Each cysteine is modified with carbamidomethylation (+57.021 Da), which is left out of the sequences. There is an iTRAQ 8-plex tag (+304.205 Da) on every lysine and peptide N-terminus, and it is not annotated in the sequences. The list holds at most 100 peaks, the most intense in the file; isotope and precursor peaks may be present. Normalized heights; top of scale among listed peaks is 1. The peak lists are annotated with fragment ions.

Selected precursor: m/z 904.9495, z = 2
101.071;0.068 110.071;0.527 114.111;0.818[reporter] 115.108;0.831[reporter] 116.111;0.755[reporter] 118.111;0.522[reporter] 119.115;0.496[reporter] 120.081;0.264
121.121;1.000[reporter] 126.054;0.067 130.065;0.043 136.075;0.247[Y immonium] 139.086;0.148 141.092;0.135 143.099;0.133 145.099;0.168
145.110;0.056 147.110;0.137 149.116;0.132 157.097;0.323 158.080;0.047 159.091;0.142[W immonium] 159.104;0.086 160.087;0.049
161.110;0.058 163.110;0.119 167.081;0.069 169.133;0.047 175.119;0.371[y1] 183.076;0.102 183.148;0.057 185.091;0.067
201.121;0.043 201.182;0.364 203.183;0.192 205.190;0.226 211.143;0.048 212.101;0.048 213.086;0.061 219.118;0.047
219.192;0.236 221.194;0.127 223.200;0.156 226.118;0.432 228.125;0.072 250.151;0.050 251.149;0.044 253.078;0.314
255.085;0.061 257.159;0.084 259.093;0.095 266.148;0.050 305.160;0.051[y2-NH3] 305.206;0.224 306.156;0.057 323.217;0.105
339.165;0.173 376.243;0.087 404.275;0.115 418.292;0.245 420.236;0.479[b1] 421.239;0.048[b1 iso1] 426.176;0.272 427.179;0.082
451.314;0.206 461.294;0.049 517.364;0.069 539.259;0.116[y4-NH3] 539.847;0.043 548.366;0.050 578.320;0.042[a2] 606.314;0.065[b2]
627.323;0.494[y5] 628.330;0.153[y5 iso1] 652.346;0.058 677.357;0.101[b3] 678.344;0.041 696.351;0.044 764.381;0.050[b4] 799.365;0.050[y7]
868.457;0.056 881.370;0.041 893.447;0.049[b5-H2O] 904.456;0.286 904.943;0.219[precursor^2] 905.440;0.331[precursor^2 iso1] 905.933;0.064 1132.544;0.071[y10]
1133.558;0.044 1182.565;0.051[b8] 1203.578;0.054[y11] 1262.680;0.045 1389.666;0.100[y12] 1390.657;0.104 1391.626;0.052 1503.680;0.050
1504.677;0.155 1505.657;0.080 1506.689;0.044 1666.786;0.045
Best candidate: DWASFVGN[+0.9840]AAYFR [0.99]
Modified residues: deamidation on N8
Molecular formula: C78[13C]7H117N20[15N]O23
Theoretical neutral mass: 1807.8836 Da
Precursor mass error: +0.4 ppm
Cleavages seen: 7 of 12
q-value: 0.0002
Measured neutral mass: 1807.884 Da

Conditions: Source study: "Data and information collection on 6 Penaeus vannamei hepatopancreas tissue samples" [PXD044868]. The sample was obtained from Penaeus vannamei. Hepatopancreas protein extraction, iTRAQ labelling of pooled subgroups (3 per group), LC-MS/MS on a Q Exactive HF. Recorded for this sample: material: hepatopancreas; treatment: white spot syndrome virus infection; time: 12 h post infection. The protease used was trypsin. The measurements were made on Q Exactive HF.